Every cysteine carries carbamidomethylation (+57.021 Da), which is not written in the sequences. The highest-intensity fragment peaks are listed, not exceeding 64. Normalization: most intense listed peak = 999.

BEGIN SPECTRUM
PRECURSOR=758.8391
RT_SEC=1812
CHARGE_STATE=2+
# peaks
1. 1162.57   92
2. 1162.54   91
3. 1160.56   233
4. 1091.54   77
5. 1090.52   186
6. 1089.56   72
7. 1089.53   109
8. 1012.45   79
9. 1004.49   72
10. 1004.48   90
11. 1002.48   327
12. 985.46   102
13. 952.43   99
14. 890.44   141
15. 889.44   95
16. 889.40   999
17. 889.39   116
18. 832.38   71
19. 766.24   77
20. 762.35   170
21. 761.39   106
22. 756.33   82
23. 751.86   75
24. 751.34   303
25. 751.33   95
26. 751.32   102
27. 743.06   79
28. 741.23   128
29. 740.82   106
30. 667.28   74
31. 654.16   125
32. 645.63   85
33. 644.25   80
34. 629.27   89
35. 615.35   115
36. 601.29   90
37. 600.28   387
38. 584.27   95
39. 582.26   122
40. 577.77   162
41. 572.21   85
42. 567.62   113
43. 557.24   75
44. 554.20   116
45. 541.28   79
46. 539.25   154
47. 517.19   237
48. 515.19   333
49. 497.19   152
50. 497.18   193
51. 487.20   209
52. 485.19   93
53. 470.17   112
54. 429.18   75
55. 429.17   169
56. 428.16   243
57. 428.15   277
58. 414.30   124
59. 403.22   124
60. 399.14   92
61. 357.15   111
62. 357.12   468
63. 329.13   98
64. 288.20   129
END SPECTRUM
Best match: LY[Phospho]ASLGANDEDIR
Confidence in the match: confident, 99%
PTMs: phosphorylation on Y2 | Chemical formula: C61H98N17O26P | Theoretical neutral mass: 1515.6607 Da | Mass error: +2.0 ppm | Share of listed intensity explained: 39% | Cleavages seen: 8 of 12 | Protein's organism: Homo sapiens | Measured neutral mass: 1515.664 Da
Fragment ions:
| m/z | ion |
|---|---|
| 889.40 | y8 |
| 357.12 | b2 |
| 515.19 | b4 |
| 1002.48 | y9 |
| 428.16 | b3 |
| 1160.56 | y11 |
| 487.20 | a4 |
| 497.18 | b4-H2O |
| 288.20 | y2 |
| 403.22 | y3 |
| 1089.53 | y10 |
| 985.46 | y9-NH3 |
| 329.13 | a2 |
| 756.33 | b7 |
| 667.28 | b6-H2O |
| 832.38 | y7 |

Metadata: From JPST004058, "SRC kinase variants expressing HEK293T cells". Sample organism: Homo sapiens. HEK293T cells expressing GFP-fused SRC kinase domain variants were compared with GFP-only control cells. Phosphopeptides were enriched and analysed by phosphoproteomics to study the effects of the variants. Sample conditions: strain: HEK293T; material: cell lysate; extract: TiO2 phosphopeptide enrichment. Protein digestion was performed with trypsin.